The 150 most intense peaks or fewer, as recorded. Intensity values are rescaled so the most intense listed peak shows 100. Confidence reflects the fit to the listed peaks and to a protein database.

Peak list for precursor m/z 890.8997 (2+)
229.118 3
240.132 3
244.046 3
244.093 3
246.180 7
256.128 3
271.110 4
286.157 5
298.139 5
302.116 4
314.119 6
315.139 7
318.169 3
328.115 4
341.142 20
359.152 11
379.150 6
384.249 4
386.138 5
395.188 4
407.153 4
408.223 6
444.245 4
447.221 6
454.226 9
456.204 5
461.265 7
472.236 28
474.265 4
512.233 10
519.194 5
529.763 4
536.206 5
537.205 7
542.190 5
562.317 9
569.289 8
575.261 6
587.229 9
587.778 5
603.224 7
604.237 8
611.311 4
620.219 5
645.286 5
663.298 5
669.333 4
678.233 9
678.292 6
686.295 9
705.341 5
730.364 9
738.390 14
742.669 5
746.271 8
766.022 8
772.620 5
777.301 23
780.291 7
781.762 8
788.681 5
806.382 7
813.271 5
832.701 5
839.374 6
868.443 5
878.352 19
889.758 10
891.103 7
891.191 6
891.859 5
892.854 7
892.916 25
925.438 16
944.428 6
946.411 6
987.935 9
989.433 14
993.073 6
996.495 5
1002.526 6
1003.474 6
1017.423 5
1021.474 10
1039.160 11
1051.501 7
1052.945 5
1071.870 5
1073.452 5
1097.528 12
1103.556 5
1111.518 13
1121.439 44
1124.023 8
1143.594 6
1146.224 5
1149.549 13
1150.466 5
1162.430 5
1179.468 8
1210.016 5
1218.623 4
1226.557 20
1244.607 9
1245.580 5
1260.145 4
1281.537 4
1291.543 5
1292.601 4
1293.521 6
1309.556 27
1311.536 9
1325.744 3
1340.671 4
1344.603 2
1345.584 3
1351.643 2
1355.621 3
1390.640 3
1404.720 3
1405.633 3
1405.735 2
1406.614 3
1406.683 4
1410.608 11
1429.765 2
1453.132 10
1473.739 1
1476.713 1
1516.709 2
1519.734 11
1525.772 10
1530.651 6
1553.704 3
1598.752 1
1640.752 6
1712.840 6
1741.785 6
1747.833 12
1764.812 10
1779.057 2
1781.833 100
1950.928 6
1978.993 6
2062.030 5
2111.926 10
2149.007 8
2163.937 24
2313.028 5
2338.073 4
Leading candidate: DVGSLPPC[Carbamidomethyl]YC[Carbamidomethyl]VTNEGL (90%)
Modified residues: carbamidomethylation on C8 and carbamidomethylation on C10; Calculated monoisotopic mass: 1779.7808 Da; Precursor error: +2.3 ppm; Bond coverage: 5 of 15; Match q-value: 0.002; From protein: Protein FAM24A (Fam24a, Q8CF27); Protein positions: 83-98; Neutral mass: 1779.785 Da
What each peak is: 318.169 -> y3 | 341.142 -> b4-H2O | 359.152 -> b4 | 444.245 -> a5 | 454.226 -> b5-H2O | 472.236 -> b5 | 569.289 -> b6 | 989.433 -> b9 | 1291.543 -> y11-H2O | 1309.556 -> y11

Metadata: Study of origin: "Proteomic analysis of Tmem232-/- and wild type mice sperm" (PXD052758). Organism of origin: Mus musculus. Sample details: material: sperm from caudal epididymis; time: 8 weeks old; multiplexed genotypes: Tmem232 knockout and wild type. Proteolysis was carried out with trypsin. The mass spectrometer used for acquisition was timsTOF Pro. Charge deconvolution was applied to those fragments whose charge was readable.